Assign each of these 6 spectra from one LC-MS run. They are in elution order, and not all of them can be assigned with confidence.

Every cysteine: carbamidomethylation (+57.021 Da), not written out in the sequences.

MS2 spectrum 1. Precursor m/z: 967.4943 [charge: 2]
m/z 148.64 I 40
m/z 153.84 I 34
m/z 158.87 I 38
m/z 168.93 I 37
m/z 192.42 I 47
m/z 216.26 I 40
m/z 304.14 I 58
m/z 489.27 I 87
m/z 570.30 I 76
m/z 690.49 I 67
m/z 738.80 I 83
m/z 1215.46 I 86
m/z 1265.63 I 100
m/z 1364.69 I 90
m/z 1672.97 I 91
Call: VYVHAFLDGRDTAPTSGK
Probability: 60%
Runners-up: other (prob. 40%)
Marked peaks: 489.27 is y5; 570.30 is b5; 1364.69 is y13

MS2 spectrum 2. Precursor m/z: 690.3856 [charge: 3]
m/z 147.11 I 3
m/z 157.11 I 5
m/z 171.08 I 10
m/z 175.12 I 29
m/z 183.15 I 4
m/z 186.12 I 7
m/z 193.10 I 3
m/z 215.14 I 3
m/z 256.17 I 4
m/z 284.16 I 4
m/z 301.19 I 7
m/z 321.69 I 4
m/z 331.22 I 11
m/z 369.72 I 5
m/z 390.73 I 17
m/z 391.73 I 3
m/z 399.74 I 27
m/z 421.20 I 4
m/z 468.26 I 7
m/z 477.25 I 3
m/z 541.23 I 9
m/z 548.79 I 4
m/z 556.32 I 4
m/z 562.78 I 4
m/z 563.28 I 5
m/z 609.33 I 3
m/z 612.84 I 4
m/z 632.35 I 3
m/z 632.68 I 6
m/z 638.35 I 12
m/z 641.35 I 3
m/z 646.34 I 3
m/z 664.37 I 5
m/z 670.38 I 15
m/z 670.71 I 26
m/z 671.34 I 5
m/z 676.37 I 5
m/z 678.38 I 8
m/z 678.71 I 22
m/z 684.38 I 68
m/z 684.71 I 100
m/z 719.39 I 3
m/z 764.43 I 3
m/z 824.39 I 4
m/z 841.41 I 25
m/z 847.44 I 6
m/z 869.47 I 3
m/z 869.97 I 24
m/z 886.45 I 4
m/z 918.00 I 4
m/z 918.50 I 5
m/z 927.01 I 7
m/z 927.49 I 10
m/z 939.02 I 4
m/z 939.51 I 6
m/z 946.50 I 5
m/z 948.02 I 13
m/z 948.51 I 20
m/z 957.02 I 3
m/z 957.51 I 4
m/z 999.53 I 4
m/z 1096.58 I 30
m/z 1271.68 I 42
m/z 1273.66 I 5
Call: RIGGATYQVPIDVRPDRR
Probability: 90%
Runners-up: nothing close
Cleavages seen: 6 of 17 | Taxon: Anaerostipes caccae
Marked peaks: 157.11 is y1-H2O; 175.12 is y1; 331.22 is y2; 390.73 is y6-H2O++; 399.74 is y6++; 468.26 is internal-DVRP; 556.32 is b6; 638.35 is y17+++; 684.38 is precursor-H2O+++; 684.71 is precursor-NH3+++; 847.44 is b8; 869.97 is b16++; 939.02 is b17-H2O++; 939.51 is b17-NH3++; 948.02 is b17++; 948.51 is y17-NH3++; 957.02 is y17++; 1271.68 is b12

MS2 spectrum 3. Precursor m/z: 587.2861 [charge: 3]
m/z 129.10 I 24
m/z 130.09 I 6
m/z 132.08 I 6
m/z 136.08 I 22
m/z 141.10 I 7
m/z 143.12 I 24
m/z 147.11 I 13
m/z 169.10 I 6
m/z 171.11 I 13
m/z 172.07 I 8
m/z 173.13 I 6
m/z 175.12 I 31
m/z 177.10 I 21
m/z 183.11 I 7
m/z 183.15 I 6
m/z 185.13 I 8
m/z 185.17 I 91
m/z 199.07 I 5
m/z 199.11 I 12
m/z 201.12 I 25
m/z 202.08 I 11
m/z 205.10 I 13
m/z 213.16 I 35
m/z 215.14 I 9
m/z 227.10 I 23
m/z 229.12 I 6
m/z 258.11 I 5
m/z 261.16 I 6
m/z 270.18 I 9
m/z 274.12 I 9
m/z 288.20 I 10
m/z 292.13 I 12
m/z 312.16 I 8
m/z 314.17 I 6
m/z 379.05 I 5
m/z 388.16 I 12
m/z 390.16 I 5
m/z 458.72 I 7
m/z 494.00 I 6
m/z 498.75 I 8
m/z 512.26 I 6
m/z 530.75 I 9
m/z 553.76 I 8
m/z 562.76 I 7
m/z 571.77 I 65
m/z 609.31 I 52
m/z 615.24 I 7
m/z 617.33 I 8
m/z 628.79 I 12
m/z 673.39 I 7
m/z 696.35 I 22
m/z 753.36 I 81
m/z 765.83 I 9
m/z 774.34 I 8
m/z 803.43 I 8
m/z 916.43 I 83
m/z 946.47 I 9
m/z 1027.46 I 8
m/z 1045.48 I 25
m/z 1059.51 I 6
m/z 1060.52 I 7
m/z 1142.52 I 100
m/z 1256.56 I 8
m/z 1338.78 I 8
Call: VLGFSNPEYGSPAHER
Probability: 99%
Runners-up: nothing close
Cleavages seen: 11 of 15 | Taxon: Anaerostipes caccae
Marked peaks: 136.08 is imm(Y); 141.10 is internal-PA-CO; 143.12 is internal-LG-CO; 169.10 is internal-PA; 171.11 is internal-LG; 175.12 is y1; 177.10 is internal-GF-CO; 185.17 is a2; 199.11 is internal-PE-CO; 202.08 is internal-SN; 205.10 is internal-GF; 213.16 is b2; 227.10 is internal-PE; 270.18 is b3; 274.12 is internal-GFS-H2O; 292.13 is internal-GFS; 390.16 is internal-PEY; 458.72 is y8++; 512.26 is y4; 562.76 is y10-H2O++; 571.77 is y10++; 609.31 is y5; 628.79 is y11++; 696.35 is y6; 753.36 is y7; 765.83 is y14-NH3++; 774.34 is y14++; 916.43 is y8; 1027.46 is y9-H2O; 1045.48 is y9; 1142.52 is y10; 1256.56 is y11

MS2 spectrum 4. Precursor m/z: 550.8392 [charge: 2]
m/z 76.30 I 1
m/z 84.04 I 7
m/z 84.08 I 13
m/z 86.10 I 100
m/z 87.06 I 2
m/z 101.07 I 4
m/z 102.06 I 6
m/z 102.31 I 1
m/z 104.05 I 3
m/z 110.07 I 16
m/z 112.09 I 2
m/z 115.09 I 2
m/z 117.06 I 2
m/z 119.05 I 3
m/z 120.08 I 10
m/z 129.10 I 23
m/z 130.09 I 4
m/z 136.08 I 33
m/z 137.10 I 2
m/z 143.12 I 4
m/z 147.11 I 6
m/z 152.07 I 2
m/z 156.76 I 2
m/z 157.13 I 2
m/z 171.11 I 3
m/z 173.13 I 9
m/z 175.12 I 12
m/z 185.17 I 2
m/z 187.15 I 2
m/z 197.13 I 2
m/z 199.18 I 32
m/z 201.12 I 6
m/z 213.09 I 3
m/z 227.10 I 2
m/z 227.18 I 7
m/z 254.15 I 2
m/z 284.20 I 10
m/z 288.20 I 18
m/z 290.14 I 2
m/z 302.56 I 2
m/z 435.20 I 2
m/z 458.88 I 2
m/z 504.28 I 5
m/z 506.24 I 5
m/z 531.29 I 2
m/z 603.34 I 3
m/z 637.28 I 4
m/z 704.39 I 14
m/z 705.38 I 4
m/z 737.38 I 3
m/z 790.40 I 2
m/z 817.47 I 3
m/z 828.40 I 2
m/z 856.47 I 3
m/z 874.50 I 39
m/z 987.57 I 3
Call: IIGLTVTDLR
Probability: 99%
Runners-up: nothing close
Cleavages seen: 6 of 9 | Taxon: Anaerostipes caccae
Marked peaks: 86.10 is imm(L/I); 112.09 is imm(R-NH3); 143.12 is internal-IG-CO; 171.11 is internal-IG; 173.13 is internal-TV-CO; 175.12 is y1; 199.18 is a2; 201.12 is internal-TV; 227.18 is b2; 284.20 is b3; 288.20 is y2; 504.28 is y4; 704.39 is y6; 817.47 is y7; 874.50 is y8

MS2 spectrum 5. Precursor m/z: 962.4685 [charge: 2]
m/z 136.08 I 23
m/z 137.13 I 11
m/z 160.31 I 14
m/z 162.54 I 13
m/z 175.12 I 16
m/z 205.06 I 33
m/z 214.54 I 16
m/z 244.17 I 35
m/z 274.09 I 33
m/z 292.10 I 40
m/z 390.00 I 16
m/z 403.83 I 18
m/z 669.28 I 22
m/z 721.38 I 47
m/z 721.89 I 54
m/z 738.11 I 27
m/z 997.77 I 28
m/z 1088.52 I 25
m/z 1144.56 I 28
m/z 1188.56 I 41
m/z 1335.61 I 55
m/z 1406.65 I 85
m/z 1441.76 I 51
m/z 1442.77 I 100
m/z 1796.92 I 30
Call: M(ox)GSLIAFTGSSSGAAYYPK
Probability: 90%
Runners-up: nothing close
Cleavages seen: 6 of 18 | Taxon: Anaerostipes caccae
Marked peaks: 136.08 is imm(Y); 205.06 is b2; 244.17 is y2; 274.09 is b3-H2O; 292.10 is b3; 1188.56 is y12; 1335.61 is y13; 1406.65 is y14

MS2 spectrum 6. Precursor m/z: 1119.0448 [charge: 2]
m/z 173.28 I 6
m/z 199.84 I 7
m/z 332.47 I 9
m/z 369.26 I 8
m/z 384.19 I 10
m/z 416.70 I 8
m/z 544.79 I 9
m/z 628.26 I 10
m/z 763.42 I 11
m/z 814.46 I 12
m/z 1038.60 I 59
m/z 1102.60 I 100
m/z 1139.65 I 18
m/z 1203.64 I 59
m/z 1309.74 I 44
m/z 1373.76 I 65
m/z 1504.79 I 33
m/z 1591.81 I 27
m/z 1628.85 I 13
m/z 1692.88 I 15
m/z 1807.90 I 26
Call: GGESVDTSMGLTPLEGLIM(ox)GTR
Probability: 90%
Runners-up: nothing close
Cleavages seen: 8 of 21 | Taxon: Anaerostipes caccae
Marked peaks: 628.26 is b7-H2O; 763.42 is y7; 1038.60 is y10-CH4SO; 1102.60 is y10; 1139.65 is y11-CH4SO; 1203.64 is y11; 1373.76 is y13; 1504.79 is y14; 1591.81 is y15; 1692.88 is y16; 1807.90 is y17

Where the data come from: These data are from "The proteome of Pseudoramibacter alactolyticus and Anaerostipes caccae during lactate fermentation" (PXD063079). Organisms in this study: Anaerostipes caccae and Pseudoramibacter alactolyticus. Recorded for this sample: material: cells; time: mid-exponential phase. Proteins were proteolysed with trypsin. Measured on Q Exactive (HCD).